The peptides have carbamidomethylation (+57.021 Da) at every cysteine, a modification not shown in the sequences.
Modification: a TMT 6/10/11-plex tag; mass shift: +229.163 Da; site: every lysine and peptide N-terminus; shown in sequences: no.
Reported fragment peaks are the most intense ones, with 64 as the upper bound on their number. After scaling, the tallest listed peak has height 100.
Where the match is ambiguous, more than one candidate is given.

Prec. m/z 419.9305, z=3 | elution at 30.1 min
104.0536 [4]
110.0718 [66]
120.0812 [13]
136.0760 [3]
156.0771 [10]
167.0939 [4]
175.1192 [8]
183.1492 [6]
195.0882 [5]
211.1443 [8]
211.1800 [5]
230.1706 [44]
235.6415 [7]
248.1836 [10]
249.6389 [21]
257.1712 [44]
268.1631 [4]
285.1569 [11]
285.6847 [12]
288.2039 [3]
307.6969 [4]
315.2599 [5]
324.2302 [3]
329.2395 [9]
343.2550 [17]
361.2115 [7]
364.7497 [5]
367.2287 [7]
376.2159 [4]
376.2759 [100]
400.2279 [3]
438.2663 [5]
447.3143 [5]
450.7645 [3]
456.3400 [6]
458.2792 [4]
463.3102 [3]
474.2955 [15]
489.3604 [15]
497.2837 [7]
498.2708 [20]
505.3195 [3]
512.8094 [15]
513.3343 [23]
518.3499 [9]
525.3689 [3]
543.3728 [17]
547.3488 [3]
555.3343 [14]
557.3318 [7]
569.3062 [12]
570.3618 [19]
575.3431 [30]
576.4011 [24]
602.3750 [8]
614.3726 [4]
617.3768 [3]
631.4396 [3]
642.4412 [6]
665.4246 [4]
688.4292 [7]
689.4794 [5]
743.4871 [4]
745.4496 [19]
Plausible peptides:
* IMTLGHK, 0.98
Modifications: only the fixed ones
Mass error: +1.3 ppm
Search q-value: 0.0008
Neutral mass: 1256.770 Da
Ion assignments: 104.0536 -> imm. M, 110.0718 -> imm. H, 167.0939 -> GH-CO internal, 195.0882 -> GH internal, 230.1706 -> tag ion, 257.1712 -> y2²⁺, 285.6847 -> y3²⁺, 315.2599 -> a1, 343.2550 -> b1, 376.2759 -> y1, 474.2955 -> b2, 513.3343 -> y2, 547.3488 -> a3, 557.3318 -> b3-H2O, 570.3618 -> y3, 575.3431 -> b3, 688.4292 -> b4, 745.4496 -> b5

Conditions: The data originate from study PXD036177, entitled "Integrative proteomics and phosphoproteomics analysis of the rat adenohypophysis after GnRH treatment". Sample species: Rattus norvegicus. Experimental condition: material: adenohypophysis; multiplexed conditions: negative control and GnRH (gonadorelin) treated. enzyme=trypsin. Measured on Q Exactive HF (HCD).